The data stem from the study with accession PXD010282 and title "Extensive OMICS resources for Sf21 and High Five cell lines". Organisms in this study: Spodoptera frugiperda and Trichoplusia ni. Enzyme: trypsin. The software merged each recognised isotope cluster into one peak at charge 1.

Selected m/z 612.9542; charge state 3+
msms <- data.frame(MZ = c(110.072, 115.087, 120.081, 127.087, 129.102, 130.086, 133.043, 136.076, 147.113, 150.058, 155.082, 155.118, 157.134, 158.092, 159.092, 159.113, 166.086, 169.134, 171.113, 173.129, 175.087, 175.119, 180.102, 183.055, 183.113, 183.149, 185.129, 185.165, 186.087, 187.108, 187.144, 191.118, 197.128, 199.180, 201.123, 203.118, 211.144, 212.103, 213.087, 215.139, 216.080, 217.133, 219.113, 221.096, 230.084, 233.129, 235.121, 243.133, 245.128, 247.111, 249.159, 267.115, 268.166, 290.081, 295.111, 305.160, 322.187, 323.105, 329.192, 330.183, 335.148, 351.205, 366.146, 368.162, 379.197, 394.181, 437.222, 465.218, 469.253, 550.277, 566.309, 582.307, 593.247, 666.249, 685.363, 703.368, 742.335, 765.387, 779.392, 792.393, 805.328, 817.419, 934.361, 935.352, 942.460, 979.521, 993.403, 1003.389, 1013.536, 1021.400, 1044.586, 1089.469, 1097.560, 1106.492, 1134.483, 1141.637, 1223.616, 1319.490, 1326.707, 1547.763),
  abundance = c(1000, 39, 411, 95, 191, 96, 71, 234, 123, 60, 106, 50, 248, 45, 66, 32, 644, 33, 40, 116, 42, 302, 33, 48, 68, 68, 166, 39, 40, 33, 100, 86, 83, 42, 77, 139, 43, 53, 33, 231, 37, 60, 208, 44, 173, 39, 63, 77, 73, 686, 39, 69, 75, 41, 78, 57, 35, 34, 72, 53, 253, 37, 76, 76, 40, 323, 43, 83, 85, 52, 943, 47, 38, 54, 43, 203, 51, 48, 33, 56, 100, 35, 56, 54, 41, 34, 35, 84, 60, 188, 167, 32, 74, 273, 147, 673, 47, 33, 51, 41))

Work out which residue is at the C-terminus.
R = arginine.

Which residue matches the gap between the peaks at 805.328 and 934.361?
Measured gap 129.033 versus residue mass 129.043: a match to glutamate (E).

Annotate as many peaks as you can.
mz,ion
175.119,y1 +R
322.187,y2 +F
469.253,y3 +F
566.309,y4 +P
703.368,y5 +H
1547.763,y12
290.081,b2 +C[Carbamidomethyl]E
593.247,b4 +FR
805.328,b6 +PD
934.361,b7 +E
1021.400,b8 +S
1134.483,b9 +I
158.092,y1-NH3
305.160,y2-NH3
765.387,y12-H2O²⁺
1003.389,b8-H2O
133.043,a1
993.403,a8
1106.492,a9
110.072,immonium H
120.081,immonium F

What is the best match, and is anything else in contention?
C[Carbamidomethyl]EFRPDESIHPFFR - very high, 99%

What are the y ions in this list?
y1, y2, y3, y4, y5 and y12.